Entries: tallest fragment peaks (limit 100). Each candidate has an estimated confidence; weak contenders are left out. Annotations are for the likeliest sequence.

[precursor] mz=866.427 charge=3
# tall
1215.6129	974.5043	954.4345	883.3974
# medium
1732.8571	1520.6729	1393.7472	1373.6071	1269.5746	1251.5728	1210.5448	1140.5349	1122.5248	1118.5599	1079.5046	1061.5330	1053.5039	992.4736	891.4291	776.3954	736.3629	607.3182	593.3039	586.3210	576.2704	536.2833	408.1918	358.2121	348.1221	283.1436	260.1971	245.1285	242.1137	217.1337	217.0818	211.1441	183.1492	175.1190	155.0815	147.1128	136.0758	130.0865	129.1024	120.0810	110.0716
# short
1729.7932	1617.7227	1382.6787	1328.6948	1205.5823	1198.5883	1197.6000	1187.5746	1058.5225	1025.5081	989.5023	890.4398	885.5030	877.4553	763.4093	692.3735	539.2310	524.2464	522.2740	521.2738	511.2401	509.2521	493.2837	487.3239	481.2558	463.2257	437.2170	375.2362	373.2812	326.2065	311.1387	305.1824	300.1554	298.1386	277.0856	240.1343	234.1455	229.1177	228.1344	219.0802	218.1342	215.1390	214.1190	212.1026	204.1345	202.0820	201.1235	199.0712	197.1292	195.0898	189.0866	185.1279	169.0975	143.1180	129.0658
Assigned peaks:
- 175.1190: y1 +R
- 375.2362: y3 +TV
- 593.3039: y4 +W[+31.9898]
- 692.3735: y5 +V
- 763.4093: y6 +A
- 877.4553: y7 +N
- 974.5043: y8 +P
- 1061.5330: y9 +S
- 1118.5599: y10 +G
- 1215.6129: y11 +P
- 1328.6948: y12 +L
- 195.0898: b2 +HG
- 437.2170: b4 +LE
- 536.2833: b5 +V
- 607.3182: b6 +A
- 736.3629: b7 +E
- 883.3974: b8 +M[+15.9949]
- 954.4345: b9 +A
- 1053.5039: b10 +V
- 1140.5349: b11 +S
- 1269.5746: b12 +E
- 358.2121: y3-NH3
- 1197.6000: y11-H2O
- 1198.5883: y11-NH3
- 890.4398: b9-CH4SO
- 989.5023: b10-CH4SO
- 1122.5248: b11-H2O
- 1205.5823: b12-CH4SO
- 1251.5728: b12-H2O
- 1025.5081: a10
- 155.0815: internal-PG
- 183.1492: internal-LP-CO
- 189.0866: internal-SE-CO
- 199.0712: internal-SE-H2O
- 201.1235: internal-TV
- 211.1441: internal-LP
- 212.1026: internal-PN
- 217.0818: internal-SE
- 219.0802: internal-M[+15.9949]A
- 229.1177: internal-EV
- 242.1137: internal-PGS
- 277.0856: internal-EM[+15.9949]
- 300.1554: internal-GLE
- 348.1221: internal-AEM[+15.9949]
- 524.2464: internal-PGSPNA
- 110.0716: imm H
Sequences that fit:
1. HGLEVAEM[+15.9949]AVSELPGSPNAVW[+31.9898]TVR | high
Mods: oxidation on M8 and dioxidation on W21 | Elemental formula: C112H177N31O38S | Calculated mass: 2596.2592 Da | Share of listed intensity explained: 57% | Precursor neutral mass: 2596.259 Da

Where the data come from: Organisms in this study: Spodoptera frugiperda and Trichoplusia ni. Enzyme: trypsin. Processing: isotope clusters collapsed and converted to charge 1; other peaks left as measured.